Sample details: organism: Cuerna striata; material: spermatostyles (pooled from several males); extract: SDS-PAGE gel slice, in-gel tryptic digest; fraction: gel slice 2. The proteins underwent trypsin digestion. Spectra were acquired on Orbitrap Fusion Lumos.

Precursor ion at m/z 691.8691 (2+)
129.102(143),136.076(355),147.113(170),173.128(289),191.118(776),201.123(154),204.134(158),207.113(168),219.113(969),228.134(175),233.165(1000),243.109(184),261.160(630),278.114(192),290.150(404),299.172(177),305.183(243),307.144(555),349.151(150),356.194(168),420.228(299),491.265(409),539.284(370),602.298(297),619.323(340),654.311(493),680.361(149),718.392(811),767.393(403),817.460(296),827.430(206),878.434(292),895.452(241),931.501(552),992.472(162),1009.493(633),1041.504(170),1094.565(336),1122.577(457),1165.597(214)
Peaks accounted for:
y1-H2O	129.10
y1	147.11
y2	204.13
IN internal	228.13
a2	233.17
NQ internal	243.11
b2	261.16
y3	305.18
INQ internal	356.19
y5	539.28
y6	654.31
y7	767.39
b7-NH3	827.43
y8-NH3	878.43
y8	895.45
y9-NH3	992.47
y9	1009.49
y10	1122.58
Match: IFINQIDSFTGK [99%]
Theoretical neutral mass: 1381.7242 Da; Precursor mass error: -0.4 ppm; Bonds covered: 9 of 11; Source protein: Uncharacterized protein (g.37955, A0A1B6GYM4); Position in protein: 59-70; Stretches of unproven order: I1-F2, S8-F9
Likely co-fragmented peptide: AFAYNVVQALC(cam)K [z=2] - b2 219.11, b3 290.15, y2 307.14, y3 420.23, y4 491.27, y5 619.32, y6 718.39, y7 817.46, y8 931.50, y9 1094.57, y10 1165.60